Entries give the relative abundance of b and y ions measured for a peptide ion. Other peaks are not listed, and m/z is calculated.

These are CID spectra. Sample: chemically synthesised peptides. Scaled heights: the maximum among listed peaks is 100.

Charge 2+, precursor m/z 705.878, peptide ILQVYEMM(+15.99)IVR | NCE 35
227.18 5 (b2)
274.19 11 (y2)
333.18 1 (y5++)
355.23 32 (b3)
387.27 13 (y3)
397.70 1 (y6++)
454.30 21 (b4)
479.23 4 (y7++)
528.76 2 (y8++)
534.31 19 (y4)
592.79 63 (y9++)
617.37 20 (b5)
649.34 10 (y10++)
665.35 34 (y5)
746.41 13 (b6)
794.39 44 (y6)
877.45 10 (b7)
957.45 100 (y7)
1024.48 11 (b8)
1056.52 51 (y8)
1137.57 22 (b9)
1184.58 19 (y9)
1236.64 33 (b10)
1297.66 1 (y10)

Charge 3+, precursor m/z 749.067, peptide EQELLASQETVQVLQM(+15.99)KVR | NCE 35
258.11 1 (b2)
274.19 1 (y2)
275.16 1 (y4++)
339.19 1 (y5++)
387.15 1 (b3)
395.73 1 (y6++)
402.28 1 (y3)
445.27 1 (y7++)
500.24 1 (b4)
509.30 1 (y8++)
549.32 1 (y4)
558.83 1 (y9++)
609.36 1 (y10++)
613.32 2 (b5)
673.88 4 (y11++)
677.38 1 (y5)
684.36 1 (b6)
737.91 10 (y12++)
771.39 1 (b7)
781.42 42 (y13++)
790.46 1 (y6)
816.94 100 (y14++)
889.53 1 (y7)
899.45 1 (b8)
930.02 12 (y16++)
986.51 1 (b17++)
1017.59 1 (y8)
1028.49 1 (b9)
1036.04 1 (b18++)
1058.58 1 (y18++)
1116.66 1 (y9)
1129.54 1 (b10)
1217.70 1 (y10)
1228.61 1 (b11)
1346.75 1 (y11)
1632.87 1 (y14)

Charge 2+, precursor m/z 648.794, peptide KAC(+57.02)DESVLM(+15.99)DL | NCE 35
200.14 1 (b2)
247.13 10 (y2)
346.14 2 (b6++)
360.17 4 (b3)
394.16 12 (y3)
452.22 2 (b8++)
475.20 6 (b4)
507.25 17 (y4)
525.73 16 (b9++)
583.25 100 (b10++)
604.24 15 (b5)
606.32 7 (y5)
691.27 5 (b6)
693.35 7 (y6)
790.34 29 (b7)
822.39 5 (y7)
903.42 20 (b8)
937.42 2 (y8)
1050.46 20 (b9)
1097.45 1 (y9)
1165.49 6 (b10)
1168.49 8 (y10)

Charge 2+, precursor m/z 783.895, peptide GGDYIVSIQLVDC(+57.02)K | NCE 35
230.08 1 (b3)
307.14 25 (y2)
393.14 7 (b4)
422.17 61 (y3)
438.24 1 (y7++)
506.22 29 (b5)
521.24 26 (y4)
531.29 1 (y9++)
605.29 45 (b6)
634.32 26 (y5)
669.36 3 (y11++)
692.33 11 (b7)
726.87 1 (y12++)
755.38 3 (y13++)
762.38 48 (y6)
805.41 10 (b8)
875.47 22 (y7)
933.47 12 (b9)
962.50 100 (y8)
1046.55 21 (b10)
1061.57 86 (y9)
1145.62 69 (b11)
1174.65 16 (y10)
1260.65 13 (b12)
1337.71 1 (y11)
1420.68 5 (b13)
1452.74 1 (y12)

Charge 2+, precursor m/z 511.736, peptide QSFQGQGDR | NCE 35
175.12 12 (y1)
216.10 2 (b2)
290.15 11 (y2)
330.66 20 (y6++)
347.17 67 (y3)
363.17 13 (b3)
404.19 8 (y7++)
447.71 16 (y8++)
475.23 27 (y4)
491.22 18 (b4)
532.25 100 (y5)
548.25 5 (b5)
660.31 22 (y6)
676.30 1 (b6)
733.33 2 (b7)
807.37 17 (y7)
848.35 13 (b8)
894.41 19 (y8)

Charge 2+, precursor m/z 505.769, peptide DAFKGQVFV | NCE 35
187.07 2 (b2)
260.13 1 (b5++)
265.15 33 (y2)
324.16 1 (b6++)
334.14 3 (b3)
339.20 1 (y6++)
364.22 5 (y3)
373.70 14 (b7++)
412.74 3 (y7++)
447.23 100 (b8++)
448.26 2 (y8++)
462.23 9 (b4)
492.28 1 (y4)
519.26 1 (b5)
549.30 4 (y5)
647.31 7 (b6)
677.40 3 (y6)
746.38 69 (b7)
824.47 6 (y7)
893.45 26 (b8)
895.50 1 (y8)